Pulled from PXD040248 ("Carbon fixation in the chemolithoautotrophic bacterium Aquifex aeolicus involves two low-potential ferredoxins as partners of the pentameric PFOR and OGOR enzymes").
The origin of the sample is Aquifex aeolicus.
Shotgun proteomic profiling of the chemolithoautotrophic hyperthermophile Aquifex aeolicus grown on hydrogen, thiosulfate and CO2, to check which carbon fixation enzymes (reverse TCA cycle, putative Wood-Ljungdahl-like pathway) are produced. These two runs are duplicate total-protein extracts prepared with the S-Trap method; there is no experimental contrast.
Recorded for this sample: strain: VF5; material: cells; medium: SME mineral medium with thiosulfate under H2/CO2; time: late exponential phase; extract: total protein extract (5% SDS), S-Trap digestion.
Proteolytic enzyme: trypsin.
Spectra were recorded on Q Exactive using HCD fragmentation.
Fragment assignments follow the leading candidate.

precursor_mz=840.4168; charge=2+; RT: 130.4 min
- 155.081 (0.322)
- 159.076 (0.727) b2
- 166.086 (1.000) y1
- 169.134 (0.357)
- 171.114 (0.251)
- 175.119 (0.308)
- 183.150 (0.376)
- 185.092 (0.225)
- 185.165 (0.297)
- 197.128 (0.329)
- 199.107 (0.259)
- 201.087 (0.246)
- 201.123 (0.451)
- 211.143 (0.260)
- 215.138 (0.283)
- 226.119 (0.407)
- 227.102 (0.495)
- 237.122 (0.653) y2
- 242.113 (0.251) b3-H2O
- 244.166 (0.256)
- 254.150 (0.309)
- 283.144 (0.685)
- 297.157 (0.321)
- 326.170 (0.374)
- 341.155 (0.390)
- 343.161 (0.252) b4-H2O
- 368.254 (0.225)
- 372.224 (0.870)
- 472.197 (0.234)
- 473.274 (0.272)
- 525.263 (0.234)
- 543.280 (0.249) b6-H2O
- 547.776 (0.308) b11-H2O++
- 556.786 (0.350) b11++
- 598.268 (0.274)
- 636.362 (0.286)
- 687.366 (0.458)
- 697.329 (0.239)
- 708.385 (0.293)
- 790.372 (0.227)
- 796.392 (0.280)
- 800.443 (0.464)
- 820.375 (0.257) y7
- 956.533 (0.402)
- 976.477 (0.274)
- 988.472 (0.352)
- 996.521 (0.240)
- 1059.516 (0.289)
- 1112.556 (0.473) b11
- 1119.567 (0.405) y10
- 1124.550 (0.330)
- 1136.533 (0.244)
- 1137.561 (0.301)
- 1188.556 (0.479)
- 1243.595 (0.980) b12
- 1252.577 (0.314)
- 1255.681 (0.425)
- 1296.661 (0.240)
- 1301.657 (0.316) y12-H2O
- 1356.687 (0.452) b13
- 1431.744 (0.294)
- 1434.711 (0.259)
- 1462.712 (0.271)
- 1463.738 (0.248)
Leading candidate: TGTTSLVVTHDMISAF (high)
Calculated monoisotopic mass: 1678.8236 Da | Explained intensity: 29% | Backbone bonds with an ion: 8 of 15 | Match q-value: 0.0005 | Organism: Aquifex aeolicus